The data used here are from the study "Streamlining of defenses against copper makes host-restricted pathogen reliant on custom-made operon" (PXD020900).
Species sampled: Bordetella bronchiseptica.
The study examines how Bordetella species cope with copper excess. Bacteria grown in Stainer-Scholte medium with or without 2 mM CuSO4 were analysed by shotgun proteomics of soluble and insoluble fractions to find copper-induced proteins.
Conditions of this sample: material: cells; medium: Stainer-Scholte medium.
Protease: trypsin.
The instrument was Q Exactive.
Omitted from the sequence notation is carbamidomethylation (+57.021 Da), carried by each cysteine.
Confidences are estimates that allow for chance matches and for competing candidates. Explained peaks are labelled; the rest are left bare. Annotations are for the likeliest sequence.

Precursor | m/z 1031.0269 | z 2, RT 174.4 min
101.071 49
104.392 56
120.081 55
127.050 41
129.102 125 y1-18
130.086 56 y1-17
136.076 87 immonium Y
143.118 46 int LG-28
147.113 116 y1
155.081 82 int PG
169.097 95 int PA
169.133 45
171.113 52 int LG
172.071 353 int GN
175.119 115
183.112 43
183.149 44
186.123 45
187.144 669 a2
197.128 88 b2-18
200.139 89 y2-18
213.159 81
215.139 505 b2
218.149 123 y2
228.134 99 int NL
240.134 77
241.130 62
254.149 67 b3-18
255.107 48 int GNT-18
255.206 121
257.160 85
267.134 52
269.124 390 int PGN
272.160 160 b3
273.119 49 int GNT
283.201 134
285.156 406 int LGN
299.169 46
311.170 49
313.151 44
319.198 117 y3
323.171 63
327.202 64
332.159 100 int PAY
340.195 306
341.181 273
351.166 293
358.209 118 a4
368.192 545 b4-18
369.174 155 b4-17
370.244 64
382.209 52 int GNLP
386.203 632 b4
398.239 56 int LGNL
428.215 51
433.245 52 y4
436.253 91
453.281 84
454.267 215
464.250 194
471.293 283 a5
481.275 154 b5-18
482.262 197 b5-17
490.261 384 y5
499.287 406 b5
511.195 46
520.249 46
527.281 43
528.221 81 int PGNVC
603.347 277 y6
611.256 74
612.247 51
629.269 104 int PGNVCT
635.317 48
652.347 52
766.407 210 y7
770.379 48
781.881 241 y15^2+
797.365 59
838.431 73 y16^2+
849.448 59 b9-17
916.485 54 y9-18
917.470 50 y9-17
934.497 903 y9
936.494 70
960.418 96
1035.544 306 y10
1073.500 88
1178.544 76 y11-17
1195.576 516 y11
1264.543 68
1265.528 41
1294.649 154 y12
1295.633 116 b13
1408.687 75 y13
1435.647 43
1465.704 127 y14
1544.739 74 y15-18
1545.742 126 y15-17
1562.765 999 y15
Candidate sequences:
  TLGNLPGNVCTPAYLGNTAK, secure, 99%
Modified residues: only the fixed ones; Formula: C89H145N25O29S; Theoretical neutral mass: 2060.0361 Da; Backbone bonds with an ion: 17 of 19; Precursor neutral mass: 2060.039 Da; Order taken from the database: T1-L2, P12-A13